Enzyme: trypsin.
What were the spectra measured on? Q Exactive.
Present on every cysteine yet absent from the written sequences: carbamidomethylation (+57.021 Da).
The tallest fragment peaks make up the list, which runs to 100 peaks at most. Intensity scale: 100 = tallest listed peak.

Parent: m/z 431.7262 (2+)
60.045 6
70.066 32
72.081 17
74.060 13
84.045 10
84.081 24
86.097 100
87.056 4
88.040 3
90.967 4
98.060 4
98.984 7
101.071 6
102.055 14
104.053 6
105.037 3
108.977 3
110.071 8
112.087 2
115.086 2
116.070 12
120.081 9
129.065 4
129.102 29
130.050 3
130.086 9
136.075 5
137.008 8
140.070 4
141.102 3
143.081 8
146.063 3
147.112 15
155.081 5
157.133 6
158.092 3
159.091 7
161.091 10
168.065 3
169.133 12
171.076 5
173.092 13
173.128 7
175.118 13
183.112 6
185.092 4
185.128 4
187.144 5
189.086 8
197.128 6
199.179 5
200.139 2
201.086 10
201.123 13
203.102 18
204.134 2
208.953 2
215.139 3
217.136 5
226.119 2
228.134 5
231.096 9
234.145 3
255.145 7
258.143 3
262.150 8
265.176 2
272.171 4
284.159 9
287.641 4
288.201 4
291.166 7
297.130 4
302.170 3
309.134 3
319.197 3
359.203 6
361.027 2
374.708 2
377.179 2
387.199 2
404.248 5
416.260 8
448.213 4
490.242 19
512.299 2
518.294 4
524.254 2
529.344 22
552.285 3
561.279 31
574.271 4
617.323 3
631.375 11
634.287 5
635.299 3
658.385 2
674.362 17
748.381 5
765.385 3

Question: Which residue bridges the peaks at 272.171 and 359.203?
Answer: Peak-to-peak difference 87.032; matches serine (S), residue mass 87.032.

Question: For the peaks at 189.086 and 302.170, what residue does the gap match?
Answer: Subtraction gives 113.084, which matches the residue mass of leucine or isoleucine (L/I) (113.084).

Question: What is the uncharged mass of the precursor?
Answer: Taking the proton mass 1.00728 off the m/z and then multiplying by 2 gives 861.438 Da.

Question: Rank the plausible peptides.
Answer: STLAMSPR
Certainty: 99%

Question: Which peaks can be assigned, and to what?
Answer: a1 60.045, immonium P 70.066, immonium T 74.060, immonium L/I 86.097, immonium M 104.053, immonium R-NH3 112.087, y1-NH3 158.092, a2 161.091, b2-H2O 171.076, y1 175.118, b2 189.086, y2-NH3 255.145, y2 272.171, b3-H2O 284.159, b3 302.170, y3 359.203, y4 490.242, y5 561.279, y6 674.362

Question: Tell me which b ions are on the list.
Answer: b2 and b3.

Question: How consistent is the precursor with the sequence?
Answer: Error 0.0 ppm vs. calculated m/z 431.7262.

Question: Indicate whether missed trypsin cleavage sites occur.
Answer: The peptide contains none.

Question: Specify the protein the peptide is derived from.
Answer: Protein phosphatase 1 regulatory subunit 1A (PPP1R1A, A0A5F8ALA1, Macaca mulatta), residues 57 to 64; number of other genes with the same peptide: 2.